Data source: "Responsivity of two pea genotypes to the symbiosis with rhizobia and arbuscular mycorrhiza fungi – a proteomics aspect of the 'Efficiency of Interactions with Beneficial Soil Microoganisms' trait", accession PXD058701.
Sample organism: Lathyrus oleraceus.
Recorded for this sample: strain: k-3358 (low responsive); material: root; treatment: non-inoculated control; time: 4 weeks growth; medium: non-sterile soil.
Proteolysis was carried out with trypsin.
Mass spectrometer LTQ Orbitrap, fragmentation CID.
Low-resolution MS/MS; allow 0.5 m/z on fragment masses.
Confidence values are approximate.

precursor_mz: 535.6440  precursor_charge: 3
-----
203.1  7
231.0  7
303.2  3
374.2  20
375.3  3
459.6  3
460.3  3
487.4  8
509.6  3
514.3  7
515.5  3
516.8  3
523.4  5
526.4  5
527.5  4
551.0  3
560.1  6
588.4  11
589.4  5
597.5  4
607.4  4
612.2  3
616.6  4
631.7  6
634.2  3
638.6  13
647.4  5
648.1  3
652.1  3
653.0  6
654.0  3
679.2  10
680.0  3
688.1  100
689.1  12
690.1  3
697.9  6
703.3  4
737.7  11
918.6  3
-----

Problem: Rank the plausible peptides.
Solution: MVVSKPLYVTLAQR
How sure: very strong
Not ruled out: -

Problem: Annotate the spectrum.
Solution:
y(12)^2 688.1
y(3) 374.2
y(11)^2 638.6
y(5) 588.4
y(13)^2 737.7
y(12)-H2O^2 679.2
y(4) 487.4
a(2) 203.1
b(2) 231.0
b(10)^2 560.1
y(5)+i 589.4
b(11)^2 616.6
y(2) 303.2
y(3)+i 375.3
b(12)^2 652.1
b(8) 918.6
b(9)^2 509.6

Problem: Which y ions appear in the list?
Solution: y2, y3, y4, y5, y11, y12 and y13.